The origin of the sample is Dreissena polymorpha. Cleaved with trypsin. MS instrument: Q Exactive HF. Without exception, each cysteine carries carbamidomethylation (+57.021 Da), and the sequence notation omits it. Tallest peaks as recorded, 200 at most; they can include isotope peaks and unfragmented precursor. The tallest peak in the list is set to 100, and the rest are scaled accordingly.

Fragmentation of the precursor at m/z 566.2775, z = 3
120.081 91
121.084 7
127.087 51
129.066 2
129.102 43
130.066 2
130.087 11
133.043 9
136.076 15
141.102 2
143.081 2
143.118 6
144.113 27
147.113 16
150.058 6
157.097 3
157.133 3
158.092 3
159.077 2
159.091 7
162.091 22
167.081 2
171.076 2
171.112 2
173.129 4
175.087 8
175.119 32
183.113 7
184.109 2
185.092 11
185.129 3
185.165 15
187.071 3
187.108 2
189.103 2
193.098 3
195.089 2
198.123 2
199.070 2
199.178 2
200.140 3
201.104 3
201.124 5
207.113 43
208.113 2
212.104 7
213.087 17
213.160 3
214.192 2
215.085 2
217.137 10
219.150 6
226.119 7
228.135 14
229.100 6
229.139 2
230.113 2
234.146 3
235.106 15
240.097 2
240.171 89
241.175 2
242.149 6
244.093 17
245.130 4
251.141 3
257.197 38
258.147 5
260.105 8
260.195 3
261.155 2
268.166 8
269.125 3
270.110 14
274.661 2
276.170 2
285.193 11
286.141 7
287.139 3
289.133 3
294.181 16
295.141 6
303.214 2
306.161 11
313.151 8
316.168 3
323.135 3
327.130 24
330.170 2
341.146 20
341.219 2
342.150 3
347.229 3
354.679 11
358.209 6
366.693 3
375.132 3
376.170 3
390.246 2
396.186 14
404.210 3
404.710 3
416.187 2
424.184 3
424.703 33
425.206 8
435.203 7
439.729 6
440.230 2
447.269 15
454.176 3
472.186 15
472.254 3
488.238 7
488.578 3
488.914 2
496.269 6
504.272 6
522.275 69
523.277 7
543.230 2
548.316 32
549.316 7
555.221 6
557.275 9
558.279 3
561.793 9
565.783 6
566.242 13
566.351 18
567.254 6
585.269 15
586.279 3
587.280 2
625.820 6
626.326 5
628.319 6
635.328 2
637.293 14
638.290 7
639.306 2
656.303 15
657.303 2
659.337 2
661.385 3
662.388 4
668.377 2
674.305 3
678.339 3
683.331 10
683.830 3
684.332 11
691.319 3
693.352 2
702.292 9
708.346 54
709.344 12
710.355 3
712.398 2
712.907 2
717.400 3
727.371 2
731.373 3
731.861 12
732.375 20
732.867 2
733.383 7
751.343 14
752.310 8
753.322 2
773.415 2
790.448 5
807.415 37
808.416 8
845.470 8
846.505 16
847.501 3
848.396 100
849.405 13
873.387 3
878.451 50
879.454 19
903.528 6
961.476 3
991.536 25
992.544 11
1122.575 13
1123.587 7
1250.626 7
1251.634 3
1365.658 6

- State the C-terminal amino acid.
  Arginine, i.e. R.

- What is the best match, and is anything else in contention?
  {"FSPDGAMLAVCTGSKR": 0.99}

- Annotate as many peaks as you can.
  * 175.119 = y1
* 303.214 = y2
* 390.246 = y3
* 447.269 = y4
* 548.316 = y5
* 274.661 = y5^2
* 708.346 = y6
* 354.679 = y6^2
* 807.415 = y7
* 404.210 = y7^2
* 878.451 = y8
* 439.729 = y8^2
* 991.536 = y9
* 496.269 = y9^2
* 1122.575 = y10
* 561.793 = y10^2
* 1250.626 = y12
* 625.820 = y12^2
* 1365.658 = y13
* 683.331 = y13^2
* 731.861 = y14^2
* 235.106 = b2
* 158.092 = y1-NH3
* 691.319 = y6-NH3
* 207.113 = a2
* 244.093 = int(DGA)
* 260.105 = int(GAM)
* 270.110 = int(PDG)
* 316.168 = int(AML)
* 341.146 = int(PDGA)
* 375.132 = int(DGAM)
* 472.186 = int(PDGAM)
* 585.269 = int(PDGAML)
* 120.081 = Imm-F
* 133.043 = Imm-C(cam)
* 121.084 = Imm-F iso1
* 208.113 = a2 iso1
* 342.150 = int(PDGA) iso1
* 404.710 = y7^2 iso1
* 440.230 = y8^2 iso1
* 549.316 = y5 iso1
* 626.326 = y12^2 iso1
* 683.830 = y13^2 iso1
* 709.344 = y6 iso1
* 808.416 = y7 iso1
* 879.454 = y8 iso1
* 992.544 = y9 iso1
* 1123.587 = y10 iso1
* 1251.634 = y12 iso1

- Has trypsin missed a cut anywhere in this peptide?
  1, C-terminal to K15.

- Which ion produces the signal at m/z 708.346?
  m/z 708.346, ion y6, the last 6 residues (CTGSKR), charge 1+.

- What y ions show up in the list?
  y1, y2, y3, y4, y5, y6, y7, y8, y9, y10, y12, y13 and y14.

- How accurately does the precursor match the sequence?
  Against the calculated m/z of 566.2764, the error is +2.0 ppm.